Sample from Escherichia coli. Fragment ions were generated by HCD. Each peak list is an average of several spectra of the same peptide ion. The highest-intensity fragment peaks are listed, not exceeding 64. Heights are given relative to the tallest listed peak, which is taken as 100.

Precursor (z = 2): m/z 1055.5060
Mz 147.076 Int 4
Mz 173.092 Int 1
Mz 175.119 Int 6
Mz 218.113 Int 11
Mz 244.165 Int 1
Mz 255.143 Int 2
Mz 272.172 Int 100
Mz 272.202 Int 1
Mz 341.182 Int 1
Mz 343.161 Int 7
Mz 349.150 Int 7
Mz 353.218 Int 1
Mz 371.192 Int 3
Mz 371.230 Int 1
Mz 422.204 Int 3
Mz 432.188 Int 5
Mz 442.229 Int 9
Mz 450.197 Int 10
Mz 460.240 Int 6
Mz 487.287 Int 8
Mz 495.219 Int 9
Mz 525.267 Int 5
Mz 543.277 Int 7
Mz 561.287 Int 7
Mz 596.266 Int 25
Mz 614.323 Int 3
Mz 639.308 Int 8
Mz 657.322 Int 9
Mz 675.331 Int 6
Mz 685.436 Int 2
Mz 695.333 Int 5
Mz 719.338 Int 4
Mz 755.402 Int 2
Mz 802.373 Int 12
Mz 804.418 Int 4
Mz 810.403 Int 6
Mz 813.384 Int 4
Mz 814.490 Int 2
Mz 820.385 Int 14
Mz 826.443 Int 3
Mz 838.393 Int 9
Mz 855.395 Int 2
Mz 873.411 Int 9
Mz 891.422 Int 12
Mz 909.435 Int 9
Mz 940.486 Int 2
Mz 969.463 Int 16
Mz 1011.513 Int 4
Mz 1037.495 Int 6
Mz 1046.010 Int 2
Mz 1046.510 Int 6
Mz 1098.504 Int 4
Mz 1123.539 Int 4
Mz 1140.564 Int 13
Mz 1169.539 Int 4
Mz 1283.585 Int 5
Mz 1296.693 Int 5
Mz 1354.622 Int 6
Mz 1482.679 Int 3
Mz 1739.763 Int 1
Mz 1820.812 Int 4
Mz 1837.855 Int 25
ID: KLEQQQAN(+0.98)AEPEEQVDPR
Reliability: 45%
Close rivals: KLEQQ(+0.98)QANAEPEEQVDPR, 25%; KLEQ(+0.98)QQANAEPEEQVDPR, 25%
Organism: Escherichia coli
Peak assignments, taking the likeliest candidate: {"y1+": 175.119, "y2-NH3+": 255.143, "y2+": 272.172, "int. QVD": 343.161, "b3-H2O+": 353.218, "int. LEQ": 371.192, "b3+": 371.230, "y5+": 614.323, "b6+": 755.402, "b7+": 826.443, "y8+": 969.463, "y9+": 1098.504, "b10-H2O+": 1123.539, "y10+": 1169.539, "y15+": 1739.763, "b16-H2O+": 1820.812}